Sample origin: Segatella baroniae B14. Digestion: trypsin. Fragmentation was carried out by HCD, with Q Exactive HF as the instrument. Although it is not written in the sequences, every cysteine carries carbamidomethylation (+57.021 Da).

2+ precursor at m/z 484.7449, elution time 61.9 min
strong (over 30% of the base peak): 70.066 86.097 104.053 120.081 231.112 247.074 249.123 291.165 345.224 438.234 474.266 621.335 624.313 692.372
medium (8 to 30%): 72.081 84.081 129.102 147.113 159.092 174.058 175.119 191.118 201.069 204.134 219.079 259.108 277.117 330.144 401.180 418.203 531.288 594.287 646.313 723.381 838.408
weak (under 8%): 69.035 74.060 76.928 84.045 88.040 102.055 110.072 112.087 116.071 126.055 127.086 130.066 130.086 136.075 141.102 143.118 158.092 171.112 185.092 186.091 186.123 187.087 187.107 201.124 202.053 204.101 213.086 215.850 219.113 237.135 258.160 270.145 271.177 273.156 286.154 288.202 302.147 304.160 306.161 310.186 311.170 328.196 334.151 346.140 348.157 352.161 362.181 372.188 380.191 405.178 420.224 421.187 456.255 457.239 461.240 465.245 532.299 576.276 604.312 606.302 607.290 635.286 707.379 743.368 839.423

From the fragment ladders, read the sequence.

The 2+ precursor ion, m/z 484.7449, has neutral mass 967.475 Da.

y-ion ladder, read starting at the C-terminus, from H2O plus a proton (19.018):
y1 175.119: +156.101 = R
y2 288.202: +113.083 = L/I
y3 345.224: +57.022 = G
y4 474.266: +129.042 = E
y5 621.335: +147.069 = F
y6 692.372: +71.037 = A
End of the y ladder to MH+: 276.11 = a gap, perhaps E + F

b ions in order from the N-terminus, measured from a proton (1.007):
b2 277.117: +276.110 = a gap, perhaps E + F
b3 348.157: +71.040 = A

Partial sequence: [276.110]AFEGLR. Read L as L or I.

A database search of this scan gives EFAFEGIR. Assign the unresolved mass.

EF accounts for the 276.110 gap (calc. 276.111).
The whole peptide comes to 967.476 Da, against 967.475 measured.

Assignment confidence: near certain, 99%
Ions assigned: imm E-H2O 84.05 | imm L/I 86.10 | a1 102.06 | imm R-NH3 112.09 | imm F 120.08 | int GI-CO 143.12 | y1-NH3 158.09 | int GI 171.11 | y1 175.12 | int FA-CO 191.12 | int FA 219.11 | a2 249.12 | b2-H2O 259.11 | y2-NH3 271.18 | b2 277.12 | y2 288.20 | y5++ 311.17 | y3-NH3 328.20 | b3-H2O 330.14 | y3 345.22 | b3 348.16 | int AFEG 405.18 | y7++ 420.22 | y4-H2O 456.26 | y4-NH3 457.24 | y4 474.27 | y5-NH3 604.31 | y5 621.34 | y6 692.37